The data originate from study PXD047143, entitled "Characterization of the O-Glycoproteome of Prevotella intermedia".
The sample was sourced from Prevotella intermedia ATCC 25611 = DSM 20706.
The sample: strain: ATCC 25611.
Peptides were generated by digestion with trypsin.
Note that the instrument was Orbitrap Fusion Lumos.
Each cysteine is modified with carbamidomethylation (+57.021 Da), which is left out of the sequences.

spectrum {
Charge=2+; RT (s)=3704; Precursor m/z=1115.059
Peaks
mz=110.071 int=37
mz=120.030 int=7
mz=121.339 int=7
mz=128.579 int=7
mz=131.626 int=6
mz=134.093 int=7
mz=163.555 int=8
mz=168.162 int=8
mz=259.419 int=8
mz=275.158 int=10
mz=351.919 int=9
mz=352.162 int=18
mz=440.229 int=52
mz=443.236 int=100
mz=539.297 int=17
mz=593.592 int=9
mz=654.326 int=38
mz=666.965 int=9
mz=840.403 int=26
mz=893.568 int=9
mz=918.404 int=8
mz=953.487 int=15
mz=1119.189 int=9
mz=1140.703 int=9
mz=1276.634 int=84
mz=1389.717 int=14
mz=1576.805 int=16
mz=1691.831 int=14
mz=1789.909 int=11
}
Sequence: [Delta:H(2)C(2)]-LYHVDWIPTMYLIDPNGR
Confidence in the match: doubtful, 35%
Neutral mass: 2228.103 Da
Fragment annotation:
ion	m/z
imm H	110.071
HVD internal	352.162
b3	440.229
y4	443.236
b4	539.297
b5	654.326
b6	840.403
b7	953.487
y11	1276.634
y12	1389.717